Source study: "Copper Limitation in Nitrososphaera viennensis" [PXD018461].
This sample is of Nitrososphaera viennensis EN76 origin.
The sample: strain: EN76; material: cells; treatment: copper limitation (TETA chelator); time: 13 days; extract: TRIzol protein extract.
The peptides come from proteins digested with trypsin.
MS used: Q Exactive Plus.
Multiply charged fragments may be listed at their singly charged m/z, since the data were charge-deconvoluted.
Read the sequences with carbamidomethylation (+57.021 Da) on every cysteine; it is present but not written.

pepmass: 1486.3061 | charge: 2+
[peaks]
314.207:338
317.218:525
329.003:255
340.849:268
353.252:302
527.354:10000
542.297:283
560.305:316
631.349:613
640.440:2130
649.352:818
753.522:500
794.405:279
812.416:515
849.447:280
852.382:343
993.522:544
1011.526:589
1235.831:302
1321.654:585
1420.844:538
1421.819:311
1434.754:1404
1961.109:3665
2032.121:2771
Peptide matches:
1. SLLYTAYQAPIENSPAEEQIIIPLGIK | fairly confident, 90%
Mods: none
Calculated monoisotopic mass: 2970.5954 Da
Precursor mass error: +0.8 ppm
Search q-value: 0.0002
Protein match: ABC transporter-related RNase L inhibitor (NVIE_017610, A0A060HHF1)
Matched peaks: 527.354 [y5], 1961.109 [y18], 2032.121 [y19], 640.440 [y6], 649.352 [b6], 631.349 [b6-H2O], 1011.526 [b9], 993.522 [b9-H2O], 1420.844 [y13], 317.218 [y3], 812.416 [b7], 753.522 [y7], 314.207 [b3], 560.305 [b5-H2O], 794.405 [b7-H2O]